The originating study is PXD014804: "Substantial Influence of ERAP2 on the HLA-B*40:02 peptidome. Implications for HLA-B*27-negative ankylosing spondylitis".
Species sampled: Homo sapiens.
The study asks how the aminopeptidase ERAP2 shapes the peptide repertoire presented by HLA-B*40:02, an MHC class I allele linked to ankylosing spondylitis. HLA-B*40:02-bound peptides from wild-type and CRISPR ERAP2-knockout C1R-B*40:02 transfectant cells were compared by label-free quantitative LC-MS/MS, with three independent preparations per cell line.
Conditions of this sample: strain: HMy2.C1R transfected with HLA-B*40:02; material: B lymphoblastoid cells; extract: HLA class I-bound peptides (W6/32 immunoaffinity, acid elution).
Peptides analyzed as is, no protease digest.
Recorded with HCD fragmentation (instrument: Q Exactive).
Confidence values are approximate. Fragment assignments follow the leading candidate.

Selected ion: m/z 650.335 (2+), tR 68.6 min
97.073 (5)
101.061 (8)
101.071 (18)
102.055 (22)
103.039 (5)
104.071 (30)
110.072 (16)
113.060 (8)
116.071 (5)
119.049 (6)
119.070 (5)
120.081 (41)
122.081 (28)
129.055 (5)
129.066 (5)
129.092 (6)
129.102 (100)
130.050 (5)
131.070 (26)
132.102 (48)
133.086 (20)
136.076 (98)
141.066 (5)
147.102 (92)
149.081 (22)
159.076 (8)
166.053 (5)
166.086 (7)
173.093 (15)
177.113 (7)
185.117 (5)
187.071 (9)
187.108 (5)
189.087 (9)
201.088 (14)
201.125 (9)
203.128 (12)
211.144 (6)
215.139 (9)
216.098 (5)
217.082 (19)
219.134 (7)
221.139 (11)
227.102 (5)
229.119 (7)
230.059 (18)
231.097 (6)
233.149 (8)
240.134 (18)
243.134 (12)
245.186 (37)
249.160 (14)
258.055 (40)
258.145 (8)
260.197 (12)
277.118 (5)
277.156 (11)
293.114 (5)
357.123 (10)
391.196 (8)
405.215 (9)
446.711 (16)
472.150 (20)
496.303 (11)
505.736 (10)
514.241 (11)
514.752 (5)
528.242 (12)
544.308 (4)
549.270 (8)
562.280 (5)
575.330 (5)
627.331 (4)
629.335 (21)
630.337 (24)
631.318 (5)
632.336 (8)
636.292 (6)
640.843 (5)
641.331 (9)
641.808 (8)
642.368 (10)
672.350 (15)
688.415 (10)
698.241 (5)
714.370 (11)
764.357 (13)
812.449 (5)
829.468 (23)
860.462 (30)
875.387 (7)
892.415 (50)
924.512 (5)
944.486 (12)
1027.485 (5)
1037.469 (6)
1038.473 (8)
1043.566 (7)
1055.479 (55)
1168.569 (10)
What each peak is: y(1) = 132.10, y(2) = 245.19, b(2) = 258.15, b(3) = 405.22, b(5) = 549.27, b(6) = 636.29, b(7) = 764.36, b(8) = 892.42, b(8)++ = 446.71, b(9) = 1055.48, b(9)++ = 528.24, b(10) = 1168.57, b(2)-H2O = 240.13, b(8)-NH3 = 875.39, b(9)-H2O = 1037.47, a(9) = 1027.49, parent-H2O++ = 641.33, immonium Q = 101.07, immonium E = 102.06, immonium F = 120.08, immonium Y = 136.08
Assignment: KEFGSSQQYLL
Posterior probability: 99%
Mods: none; Backbone bonds with an ion: 8 of 10; Protein match: Protein phosphatase Slingshot homolog 2 (SSH2, Q76I76); Location: 1348-1358; Protein's organism: Homo sapiens; Observed mass: 1298.655 Da; Stretches of unproven order: K1-E2, G4-S5